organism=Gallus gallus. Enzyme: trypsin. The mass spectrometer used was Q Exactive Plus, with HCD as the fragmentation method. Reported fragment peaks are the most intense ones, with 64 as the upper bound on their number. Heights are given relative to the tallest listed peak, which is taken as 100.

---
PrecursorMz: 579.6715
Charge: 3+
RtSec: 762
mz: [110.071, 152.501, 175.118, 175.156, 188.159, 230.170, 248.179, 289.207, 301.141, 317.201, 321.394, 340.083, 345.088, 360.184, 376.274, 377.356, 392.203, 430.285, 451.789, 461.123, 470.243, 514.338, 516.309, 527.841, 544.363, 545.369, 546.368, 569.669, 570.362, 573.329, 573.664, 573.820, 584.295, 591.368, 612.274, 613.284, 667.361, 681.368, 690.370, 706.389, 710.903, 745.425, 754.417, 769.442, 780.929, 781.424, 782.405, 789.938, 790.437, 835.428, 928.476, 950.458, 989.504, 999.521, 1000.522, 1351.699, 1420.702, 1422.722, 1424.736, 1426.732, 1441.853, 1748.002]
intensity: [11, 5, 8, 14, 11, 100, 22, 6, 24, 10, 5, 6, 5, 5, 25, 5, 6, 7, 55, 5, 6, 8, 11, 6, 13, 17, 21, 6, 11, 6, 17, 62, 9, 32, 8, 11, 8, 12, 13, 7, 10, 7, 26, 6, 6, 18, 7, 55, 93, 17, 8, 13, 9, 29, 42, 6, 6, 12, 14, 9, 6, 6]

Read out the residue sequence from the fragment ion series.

The precursor's neutral mass is 1735.993 Da, given m/z 579.6715 and charge 3+.

The y ions, taken from the C-terminus, build up from water plus a proton (19.018):
y1 376.274: +357.256 = K(+229.16)
y3 591.368: +215.094 = a gap that fits N + T, or Q + S (order open)
y4 706.389: +115.021 = D
y5 835.428: +129.039 = E
y6 950.458: +115.030 = D
What is left from the last y ion to MH+: 786.54 = a stretch that the mass alone does not identify

In the b series, reading runs from the N-terminus and begins at a proton (1.007):
b1 317.201: +316.194 = S with the terminal +229.16
b2 430.285: +113.084 = L/I

Between the cleavages of b 430.285 and y 950.458, by the precursor mass: 357.26 = K(+229.16)

Partial sequence: (tmt)-SLK(tmt)DED<gap 215.094>K(tmt). Mass does not tell L from I, so L stands for either.

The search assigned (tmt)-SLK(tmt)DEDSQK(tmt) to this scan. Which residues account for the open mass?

SQ accounts for the 215.094 gap (calc. 215.091).
Whole peptide: calculated 1735.992 Da, measured 1735.993.

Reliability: firm, 99%
Ion assignments: cleaved tag = 230.170, a1 = 289.207, b1 = 317.201, y1 = 376.274, b2 = 430.285, b4 2+ = 451.789, b5 2+ = 516.309, precursor-H2O 3+ = 573.664, b6 2+ = 573.820, y3 = 591.368, b8 2+ = 681.368, y4 = 706.389, y8 2+ = 710.903, y5 = 835.428, y6 = 950.458